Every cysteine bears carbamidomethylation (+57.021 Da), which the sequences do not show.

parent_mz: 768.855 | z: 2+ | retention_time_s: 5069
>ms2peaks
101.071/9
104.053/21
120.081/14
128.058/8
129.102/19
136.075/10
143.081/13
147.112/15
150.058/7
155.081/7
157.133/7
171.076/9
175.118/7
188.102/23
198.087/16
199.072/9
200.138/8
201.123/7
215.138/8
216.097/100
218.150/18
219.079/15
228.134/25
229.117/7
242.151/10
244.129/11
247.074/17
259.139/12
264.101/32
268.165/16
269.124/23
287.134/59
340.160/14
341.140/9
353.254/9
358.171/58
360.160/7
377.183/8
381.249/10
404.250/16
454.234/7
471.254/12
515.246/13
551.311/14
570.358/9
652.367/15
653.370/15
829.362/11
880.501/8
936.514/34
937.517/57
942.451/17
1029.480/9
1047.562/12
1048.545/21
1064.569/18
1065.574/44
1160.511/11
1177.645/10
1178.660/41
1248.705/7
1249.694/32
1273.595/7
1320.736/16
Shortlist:
1. GDKDVDQAISMLNM	good
PTMs: none
Molecular formula: C62H105N17O24S2
Bond coverage: 7 of 13
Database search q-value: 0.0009
Taxon: Marchantia polymorpha
Precursor neutral mass: 1535.695 Da
Ions assigned:
101.071  Imm-Q
104.053  Imm-M
150.058  y1
247.074  y2-NH3
264.101  y2
360.160  y3-NH3
377.183  y3
515.246  b5
829.362  b8
942.451  b9
1029.480  b10
1160.511  b11
1273.595  b12
Further peaks fit a co-eluting peptide: NTAALQGNITFSVAK (2+, m/z 767.92): y1 147.112, b2 216.097, y2 218.150, b3 287.134, b4 358.171, y4 404.250, b5 471.254, y6 652.367, y9 936.514, y10 1064.569, y11 1177.645

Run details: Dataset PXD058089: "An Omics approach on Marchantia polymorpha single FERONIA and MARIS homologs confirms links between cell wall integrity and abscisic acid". Species of origin: Marchantia polymorpha. Protein digestion was performed with trypsin. Tandem mass spectra were obtained on Q Exactive Plus by means of HCD fragmentation.